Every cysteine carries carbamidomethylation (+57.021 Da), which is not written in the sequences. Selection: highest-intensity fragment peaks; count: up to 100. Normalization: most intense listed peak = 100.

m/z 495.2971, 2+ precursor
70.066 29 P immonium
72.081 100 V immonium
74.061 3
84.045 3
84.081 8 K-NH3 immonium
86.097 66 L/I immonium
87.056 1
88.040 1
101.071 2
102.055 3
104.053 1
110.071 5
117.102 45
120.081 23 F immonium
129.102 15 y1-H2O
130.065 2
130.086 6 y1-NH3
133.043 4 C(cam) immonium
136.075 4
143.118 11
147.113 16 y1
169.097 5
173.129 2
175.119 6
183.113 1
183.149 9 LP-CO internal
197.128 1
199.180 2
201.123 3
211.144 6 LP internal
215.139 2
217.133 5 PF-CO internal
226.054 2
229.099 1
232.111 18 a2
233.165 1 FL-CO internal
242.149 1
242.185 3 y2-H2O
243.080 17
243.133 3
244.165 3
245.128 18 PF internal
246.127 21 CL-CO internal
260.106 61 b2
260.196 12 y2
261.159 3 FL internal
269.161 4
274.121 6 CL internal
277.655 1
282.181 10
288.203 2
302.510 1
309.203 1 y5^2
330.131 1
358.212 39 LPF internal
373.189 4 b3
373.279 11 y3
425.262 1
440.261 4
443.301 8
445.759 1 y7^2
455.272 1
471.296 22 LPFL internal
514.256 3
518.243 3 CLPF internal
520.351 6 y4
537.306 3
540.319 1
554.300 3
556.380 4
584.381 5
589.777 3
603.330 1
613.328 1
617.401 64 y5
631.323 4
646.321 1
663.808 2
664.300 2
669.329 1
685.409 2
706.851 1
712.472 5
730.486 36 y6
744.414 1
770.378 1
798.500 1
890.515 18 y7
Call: VCLPFLLK
Estimated probability: 0.99
Modified residues: only the fixed ones | Molecular formula: C48H80N10O10S | Bond coverage: 7 of 7 | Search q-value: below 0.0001 | Protein: Hydroxysteroid dehydrogenase-like protein 2 (100117097, A0A7M7G8R7) | Protein's organism: Nasonia vitripennis | Neutral mass: 988.580 Da | Order not shown by the fragments: none

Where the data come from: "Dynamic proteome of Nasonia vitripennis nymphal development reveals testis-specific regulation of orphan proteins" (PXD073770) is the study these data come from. Sample species: Nasonia vitripennis. The protease here was trypsin. Mass spectrometer: Q Exactive HF.